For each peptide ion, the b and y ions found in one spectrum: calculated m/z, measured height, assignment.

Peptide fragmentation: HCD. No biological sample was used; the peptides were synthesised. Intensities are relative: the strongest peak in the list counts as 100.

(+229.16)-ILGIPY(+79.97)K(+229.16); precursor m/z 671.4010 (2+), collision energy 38
343.254, 56 b1+ | 376.276, 19 y1+ | 456.338, 28 b2+ | 513.360, 58 b3+ | 619.305, 4 y2+ | 626.444, 58 b4+ | 716.358, 100 y3+ | 829.442, 8 y4+
886.464, 19 y5+ | 999.548, 18 y6+

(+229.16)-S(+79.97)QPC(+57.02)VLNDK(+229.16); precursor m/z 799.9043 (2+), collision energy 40
376.276, 100 y1+ | 397.169, 17 b1+ | 491.303, 21 y2+ | 537.794, 3 y7++ | 605.346, 34 y3+ | 718.430, 29 y4+ | 817.498, 8 y5+ | 881.379, 2 b5+
977.529, 6 y6+ | 994.463, 1 b6+ | 1074.582, 30 y7+ | 1202.640, 1 y8+

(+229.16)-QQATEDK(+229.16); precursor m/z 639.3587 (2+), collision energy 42
358.229, 79 b1+ | 376.276, 100 y1+ | 486.287, 45 b2+ | 491.303, 26 y2+ | 557.324, 25 b3+ | 620.345, 15 y3+ | 658.372, 17 b4+ | 721.393, 24 y4+
787.415, 21 b5+ | 792.430, 31 y5+ | 902.442, 43 b6+ | 920.489, 29 y6+

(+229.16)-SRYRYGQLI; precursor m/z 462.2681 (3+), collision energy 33
132.102, 57 y1+ | 237.155, 9 b2++ | 245.186, 18 y2+ | 396.738, 14 b4++ | 506.780, 61 b6++ | 570.809, 100 b7++ | 627.351, 30 b8++ | 912.494, 9 y7+

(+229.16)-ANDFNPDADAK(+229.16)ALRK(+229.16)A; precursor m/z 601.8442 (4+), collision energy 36
301.207, 8 b1+ | 302.211, 2 y3++ | 358.753, 2 y4++ | 405.948, 76 y7+++ | 415.250, 13 b2+ | 444.291, 3 y8+++ | 447.313, 15 y2+ | 467.970, 76 y9+++
530.277, 100 b3+ | 538.663, 63 y11+++ | 572.900, 3 y6++ | 576.677, 10 y12+++ | 608.419, 22 y7++ | 625.700, 15 y13+++ | 665.932, 9 y8++ | 677.346, 38 b4+
701.451, 32 y9++ | 702.057, 4 y15+++ | 758.964, 13 y10++ | 791.389, 33 b5+ | 807.491, 58 y11++ | 864.512, 7 y12++ | 888.441, 5 b6+ | 1003.468, 12 b7+
1189.532, 7 b9+

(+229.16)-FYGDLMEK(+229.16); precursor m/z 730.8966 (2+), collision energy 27
376.276, 51 y1+ | 377.239, 61 b1+ | 505.318, 19 y2+ | 540.302, 26 b2+ | 597.323, 8 b3+ | 636.359, 18 y3+ | 712.350, 100 b4+ | 749.443, 91 y4+
825.434, 10 b5+ | 864.470, 9 y5+ | 921.491, 20 y6+ | 956.475, 8 b6+ | 1084.555, 29 y7+ | 1085.517, 24 b7+

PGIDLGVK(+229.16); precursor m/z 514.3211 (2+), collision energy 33
155.081, 51 b2+ | 268.166, 18 b3+ | 376.276, 50 y1+ | 383.193, 61 b4+ | 475.344, 20 y2+ | 496.277, 8 b5+ | 532.366, 100 y3+ | 553.298, 2 b6+
645.450, 44 y4+ | 652.366, 1 b7+ | 760.477, 42 y5+ | 873.561, 8 y6+ | 930.582, 17 y7+

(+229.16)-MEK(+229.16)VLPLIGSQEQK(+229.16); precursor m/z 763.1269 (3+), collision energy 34
361.211, 2 b1+ | 376.276, 16 y1+ | 424.259, 9 b3++ | 473.793, 36 b4++ | 490.253, 4 b2+ | 504.334, 16 y2+ | 509.790, 3 y7++ | 530.335, 100 b5++
578.862, 14 b6++ | 614.859, 8 y9++ | 633.377, 13 y3+ | 635.404, 52 b7++ | 691.946, 22 b8++ | 720.457, 9 b9++ | 761.435, 5 y4+ | 763.973, 7 b10++
828.002, 4 b11++ | 847.511, 2 b3+ | 848.468, 6 y5+ | 892.523, 3 b12++ | 899.564, 1 y12++ | 905.489, 20 y6+ | 946.580, 3 b4+ | 1018.573, 6 y7+
1059.664, 6 b5+ | 1131.657, 1 y8+ | 1228.710, 9 y9+ | 1269.801, 1 b7+

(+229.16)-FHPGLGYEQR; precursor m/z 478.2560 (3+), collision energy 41
175.119, 34 y1+ | 257.652, 10 b2++ | 303.178, 37 y2+ | 306.179, 4 b3++ | 334.690, 19 b4++ | 377.239, 100 b1+ | 419.742, 3 b6++ | 432.220, 8 y3+
514.298, 89 b2+ | 595.283, 8 y4+ | 652.305, 41 y5+ | 668.372, 4 b4+ | 765.389, 18 y6+ | 822.410, 52 y7+ | 919.463, 8 y8+

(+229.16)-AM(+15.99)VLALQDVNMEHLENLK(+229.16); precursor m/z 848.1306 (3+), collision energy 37
301.207, 19 b1+ | 302.205, 2 y3++ | 366.726, 1 y4++ | 376.276, 54 y1+ | 423.268, 2 y5++ | 448.243, 5 b2+ | 489.360, 27 y2+ | 491.798, 32 y6++
547.311, 13 b3+ | 556.319, 5 y7++ | 603.403, 51 y3+ | 621.839, 3 y8++ | 660.395, 16 b4+ | 678.861, 5 y9++ | 728.395, 5 y10++ | 731.432, 36 b5+
732.445, 100 y4+ | 785.908, 2 y11++ | 844.516, 19 b6+ | 845.529, 81 y5+ | 849.431, 10 b13++ | 849.938, 7 y12++ | 905.973, 2 b14++ | 906.480, 4 y13++
970.495, 3 b15++ | 972.575, 5 b7+ | 982.588, 37 y6+ | 998.540, 2 y15++ | 1027.516, 3 b16++ | 1087.602, 14 b8+ | 1111.631, 14 y7+ | 1121.592, 2 y17++
1186.670, 5 b9+ | 1242.671, 5 y8+ | 1300.713, 4 b10+ | 1356.714, 5 y9+ | 1431.754, 2 b11+ | 1455.783, 1 y10+ | 1560.796, 6 b12+ | 1570.810, 2 y11+

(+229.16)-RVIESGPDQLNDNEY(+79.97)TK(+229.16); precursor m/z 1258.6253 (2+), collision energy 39
376.276, 62 y1+ | 386.271, 40 b1+ | 477.323, 41 y2+ | 485.340, 12 b2+ | 542.303, 7 b8++ | 598.424, 10 b3+ | 720.353, 19 y3+ | 727.466, 37 b4+
777.410, 8 b12++ | 814.498, 8 b5+ | 871.520, 17 b6+ | 963.439, 32 y5+ | 1078.466, 6 y6+ | 1083.600, 100 b8+ | 1192.508, 7 y7+ | 1211.658, 6 b9+
1553.812, 14 b12+

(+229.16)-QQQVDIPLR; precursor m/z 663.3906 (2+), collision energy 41
175.119, 71 y1+ | 288.203, 4 y2+ | 358.229, 35 b1+ | 385.256, 36 y3+ | 486.287, 24 b2+ | 498.340, 100 y4+ | 613.367, 6 y5+ | 614.346, 30 b3+
712.435, 4 y6+ | 713.414, 10 b4+ | 828.441, 85 b5+ | 840.494, 4 y7+ | 941.525, 9 b6+ | 968.552, 5 y8+ | 1038.578, 1 b7+

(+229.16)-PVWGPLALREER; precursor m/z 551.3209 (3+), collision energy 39
175.119, 86 y1+ | 295.156, 3 y4++ | 304.162, 100 y2+ | 327.223, 3 b1+ | 351.698, 5 y5++ | 387.217, 4 y6++ | 426.291, 51 b2+ | 433.204, 15 y3+
443.759, 1 y7++ | 492.285, 10 y8++ | 520.796, 18 y9++ | 589.305, 1 y4+ | 610.379, 20 b9++ | 612.371, 19 b3+ | 613.836, 29 y10++ | 663.370, 9 y11++
669.392, 96 b4+ | 674.901, 22 b10++ | 702.389, 2 y5+ | 739.422, 26 b11++ | 766.445, 1 b5+ | 773.426, 3 y6+ | 879.529, 7 b6+ | 950.566, 5 b7+
983.563, 4 y8+ | 1040.585, 7 y9+ | 1063.650, 2 b8+ | 1226.664, 4 y10+

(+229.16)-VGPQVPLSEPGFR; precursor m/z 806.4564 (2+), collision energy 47
175.119, 46 y1+ | 322.187, 6 y2+ | 329.239, 53 b1+ | 379.209, 3 y3+ | 386.260, 39 b2+ | 476.262, 100 y4+ | 483.313, 6 b3+ | 605.304, 3 y5+
611.371, 62 b4+ | 692.336, 5 y6+ | 710.440, 20 b5+ | 805.420, 2 y7+ | 902.473, 15 y8+ | 920.577, 1 b7+ | 1001.541, 2 y9+ | 1226.653, 2 y11+
1283.674, 3 y12+